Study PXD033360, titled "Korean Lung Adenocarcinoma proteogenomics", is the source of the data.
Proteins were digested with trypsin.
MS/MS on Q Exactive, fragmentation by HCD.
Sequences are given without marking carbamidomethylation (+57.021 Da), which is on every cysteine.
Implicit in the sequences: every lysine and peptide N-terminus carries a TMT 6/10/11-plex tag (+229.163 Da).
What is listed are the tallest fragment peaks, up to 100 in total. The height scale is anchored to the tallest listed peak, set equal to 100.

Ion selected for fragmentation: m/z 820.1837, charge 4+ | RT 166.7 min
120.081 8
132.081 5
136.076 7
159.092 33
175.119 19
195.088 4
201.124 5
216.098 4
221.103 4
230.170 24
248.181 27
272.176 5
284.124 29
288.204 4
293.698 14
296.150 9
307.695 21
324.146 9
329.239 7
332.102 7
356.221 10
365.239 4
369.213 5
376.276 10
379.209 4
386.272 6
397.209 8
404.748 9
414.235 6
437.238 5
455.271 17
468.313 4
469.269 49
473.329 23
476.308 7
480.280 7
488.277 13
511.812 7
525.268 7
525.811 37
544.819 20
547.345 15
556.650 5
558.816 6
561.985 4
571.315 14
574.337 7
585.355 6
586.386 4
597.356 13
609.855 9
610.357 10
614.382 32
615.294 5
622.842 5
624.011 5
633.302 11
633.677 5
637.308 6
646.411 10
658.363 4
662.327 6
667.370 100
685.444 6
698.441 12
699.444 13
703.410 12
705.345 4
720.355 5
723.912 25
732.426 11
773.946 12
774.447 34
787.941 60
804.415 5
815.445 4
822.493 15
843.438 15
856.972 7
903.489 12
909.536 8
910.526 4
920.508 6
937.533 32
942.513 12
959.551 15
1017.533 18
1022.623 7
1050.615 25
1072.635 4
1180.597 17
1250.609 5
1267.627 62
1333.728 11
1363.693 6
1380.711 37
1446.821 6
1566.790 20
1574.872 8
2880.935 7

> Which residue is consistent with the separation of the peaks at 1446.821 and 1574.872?
The step is 128.051; glutamine (Q) has residue mass 128.059 and matches it.

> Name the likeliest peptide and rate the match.
RVEPPELPADLQHWISYNEASSQLLR
Probability correct: 99%

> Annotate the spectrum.
m/z 136.076: imm Y
m/z 159.092: imm W
m/z 175.119: y1
m/z 201.124: internal IS
m/z 216.098: internal SQ
m/z 230.170: whole tag
m/z 284.124: internal PAD
m/z 288.204: y2
m/z 296.150: internal HW-CO
m/z 307.695: b3++
m/z 324.146: internal HW
m/z 356.221: b4++
m/z 379.209: internal LQH
m/z 386.272: b1
m/z 397.209: internal LPAD
m/z 404.748: b5++
m/z 437.238: internal PPEL
m/z 468.313: b2-NH3
m/z 469.269: b6++
m/z 525.268: internal PADLQ
m/z 525.811: b7++
m/z 571.315: b13+++
m/z 574.337: b8++
m/z 586.386: a3
m/z 597.356: b3-NH3
m/z 609.855: b9++
m/z 610.357: b9++ isotope
m/z 614.382: b3
m/z 658.363: b10-H2O++
m/z 662.327: internal PADLQH
m/z 667.370: b10++
m/z 703.410: y6
m/z 723.912: b11++
m/z 774.447: y7
m/z 787.941: b12++
m/z 903.489: y8
m/z 909.536: a6
m/z 920.508: b6-NH3
m/z 937.533: b6
m/z 1017.533: y9
m/z 1022.623: a7
m/z 1050.615: b7
m/z 1180.597: y10
m/z 1250.609: y11-NH3
m/z 1267.627: y11
m/z 1333.728: b10
m/z 1363.693: y12-NH3
m/z 1380.711: y12
m/z 1446.821: b11
m/z 1566.790: y13
m/z 1574.872: b12

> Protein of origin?
Protein THEM6 (THEM6, Q8WUY1), residues 171 to 196.

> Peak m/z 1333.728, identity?
m/z 1333.728 represents b10, namely the first 10 residues (RVEPPELPAD), charge 1+.